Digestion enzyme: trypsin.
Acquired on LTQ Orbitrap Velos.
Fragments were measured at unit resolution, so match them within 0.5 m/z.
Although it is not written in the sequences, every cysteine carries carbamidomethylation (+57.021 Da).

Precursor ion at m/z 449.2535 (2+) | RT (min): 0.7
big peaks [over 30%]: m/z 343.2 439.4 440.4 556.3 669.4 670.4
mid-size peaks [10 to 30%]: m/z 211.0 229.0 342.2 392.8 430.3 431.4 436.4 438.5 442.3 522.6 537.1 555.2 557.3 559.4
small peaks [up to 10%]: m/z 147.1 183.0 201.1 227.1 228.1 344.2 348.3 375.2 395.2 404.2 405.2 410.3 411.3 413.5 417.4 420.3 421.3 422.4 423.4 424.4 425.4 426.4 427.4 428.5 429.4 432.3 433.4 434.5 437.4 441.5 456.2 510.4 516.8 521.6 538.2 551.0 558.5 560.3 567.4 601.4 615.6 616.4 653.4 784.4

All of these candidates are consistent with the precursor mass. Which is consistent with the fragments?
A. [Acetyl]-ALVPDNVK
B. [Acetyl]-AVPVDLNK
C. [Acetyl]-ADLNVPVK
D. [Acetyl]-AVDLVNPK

C, sequence [Acetyl]-ADLNVPVK. The matched b and y ions number 6 for A, 4 for B, 11 for C and 6 for D.

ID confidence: 85%
Interpreted peaks: y1 147.1, a2 201.1, b2-H2O 211.0, b2 229.0, b3 342.2, y3 343.2, y7²⁺ 392.8, precursor-H2O²⁺ 440.4, y4 442.3, b4 456.2, b5 555.2, y5 556.3, y5 isotope 557.3, y6 669.4, y6 isotope 670.4, y7 784.4